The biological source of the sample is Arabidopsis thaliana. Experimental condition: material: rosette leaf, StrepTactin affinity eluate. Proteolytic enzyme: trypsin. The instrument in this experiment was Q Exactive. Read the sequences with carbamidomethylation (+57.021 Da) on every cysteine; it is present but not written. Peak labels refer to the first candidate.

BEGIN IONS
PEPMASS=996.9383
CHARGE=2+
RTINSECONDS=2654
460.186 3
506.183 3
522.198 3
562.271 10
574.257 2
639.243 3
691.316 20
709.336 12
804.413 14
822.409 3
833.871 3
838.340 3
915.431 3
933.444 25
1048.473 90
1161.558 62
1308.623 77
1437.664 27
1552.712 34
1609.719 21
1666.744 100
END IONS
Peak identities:
562.271: y4
691.316: y5
804.413: y6
933.444: y7
1048.473: y8
1161.558: y9
1308.623: y10
1437.664: y11
1552.712: y12
1609.719: y13
1666.744: y14
833.871: y14^2
915.431: y7-H2O
Peptide call: YYGGN[+0.9840]EFIDEIENLCR
Conf.: firm, 98%
Close rivals: n/a
Elemental formula: C87H125N21O31S
Monoisotopic mass: 1991.8571 Da
Mass error: +2.5 ppm
Matched intensity: 94%
Cleavages seen: 11 of 15
Precursor neutral mass: 1991.862 Da
Order not shown by the fragments: N13-R16